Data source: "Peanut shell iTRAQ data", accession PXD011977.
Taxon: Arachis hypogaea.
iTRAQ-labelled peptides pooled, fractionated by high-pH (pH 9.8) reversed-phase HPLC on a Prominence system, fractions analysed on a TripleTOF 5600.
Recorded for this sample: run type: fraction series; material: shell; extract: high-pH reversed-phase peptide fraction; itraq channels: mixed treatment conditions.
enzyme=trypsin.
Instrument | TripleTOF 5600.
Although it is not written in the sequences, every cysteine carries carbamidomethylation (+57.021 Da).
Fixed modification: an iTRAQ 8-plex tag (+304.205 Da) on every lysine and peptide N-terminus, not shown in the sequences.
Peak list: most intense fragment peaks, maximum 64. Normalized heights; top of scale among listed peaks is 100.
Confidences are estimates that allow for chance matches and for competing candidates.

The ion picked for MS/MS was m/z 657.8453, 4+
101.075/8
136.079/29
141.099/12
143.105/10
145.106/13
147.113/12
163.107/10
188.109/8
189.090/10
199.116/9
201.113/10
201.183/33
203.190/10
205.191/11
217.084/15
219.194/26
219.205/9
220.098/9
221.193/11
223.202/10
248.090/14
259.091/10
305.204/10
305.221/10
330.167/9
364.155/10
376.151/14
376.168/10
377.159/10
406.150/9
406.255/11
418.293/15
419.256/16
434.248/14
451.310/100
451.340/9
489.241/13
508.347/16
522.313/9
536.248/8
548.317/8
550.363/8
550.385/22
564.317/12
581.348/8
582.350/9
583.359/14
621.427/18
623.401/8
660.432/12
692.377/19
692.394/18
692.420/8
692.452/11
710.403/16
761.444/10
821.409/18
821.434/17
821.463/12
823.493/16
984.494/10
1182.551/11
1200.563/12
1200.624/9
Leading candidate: TTGQEYSELLSEFM(ox)AAVK
Confidence: almost certain
Chemical formula: C102[13C]14H186N26[15N]2O38S; Calculated mass: 2627.3614 Da; Error: -3.5 ppm; Explained intensity: 27%; Cleavages seen: 9 of 17; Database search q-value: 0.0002; Protein match: Malic enzyme (Ahy_B05g074743, A0A444YZP5); Location: 201-218; Order taken from the database: T2-Q4, S7-E8, L9-M14
Assigned peaks:
101.075/8 ?
136.079/29 ?
141.099/12 ?
143.105/10 ?
145.106/13 ?
147.113/12 ?
163.107/10 ?
188.109/8 ?
189.090/10 ?
199.116/9 ?
201.113/10 ?
201.183/33 ?
203.190/10 ?
205.191/11 ?
217.084/15 ?
219.194/26 ?
219.205/9 ?
220.098/9 ?
221.193/11 ?
223.202/10 ?
248.090/14 ?
259.091/10 ?
305.204/10 ?
305.221/10 ?
330.167/9 internal SEL
364.155/10 ?
376.151/14 ?
376.168/10 ?
377.159/10 ?
406.150/9 ?
406.255/11 b1
418.293/15 ?
419.256/16 ?
434.248/14 ?
451.310/100 y1
451.340/9 ?
489.241/13 ?
508.347/16 ?
522.313/9 ?
536.248/8 ?
548.317/8 ?
550.363/8 ?
550.385/22 y2
564.317/12 ?
581.348/8 ?
582.350/9 ?
583.359/14 ?
621.427/18 y3
623.401/8 ?
660.432/12 ?
692.377/19 ?
692.394/18 b4
692.420/8 ?
692.452/11 y4
710.403/16 ?
761.444/10 ?
821.409/18 ?
821.434/17 b5
821.463/12 ?
823.493/16 ?
984.494/10 b6
1182.551/11 b8-H2O
1200.563/12 b8
1200.624/9 ?